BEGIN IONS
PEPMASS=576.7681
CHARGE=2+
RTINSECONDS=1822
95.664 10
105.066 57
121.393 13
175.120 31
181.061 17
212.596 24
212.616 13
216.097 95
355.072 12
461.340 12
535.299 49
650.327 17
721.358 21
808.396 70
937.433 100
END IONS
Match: SQESADAFAAR
ID confidence: 99%
Mods: none | Elemental formula: C47H73N15O19 | Theoretical neutral mass: 1151.5207 Da | Precursor mass error: +0.8 ppm | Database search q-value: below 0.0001 | Measured neutral mass: 1151.522 Da | Order not shown by the fragments: S1-Q2, A7-A10
Fragment annotation: 937.433 = y9+ | 216.097 = b2+ | 808.396 = y8+ | 535.299 = y5+ | 175.120 = y1+ | 721.358 = y7+ | 650.327 = y6+

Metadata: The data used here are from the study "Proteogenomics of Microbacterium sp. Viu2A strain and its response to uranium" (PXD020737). Derived from Microbacterium sp. Shotgun proteomics of the bacterium Microbacterium sp. Viu2A exposed to 10 µM uranyl nitrate versus an unexposed control. Cells were sampled 30 min, 4 h and 24 h after exposure, and proteins were identified against a database derived from the strain's complete genome. Sample conditions: strain: Viu2A. Enzyme: trypsin. The experiment used Q Exactive HF as its mass spectrometer.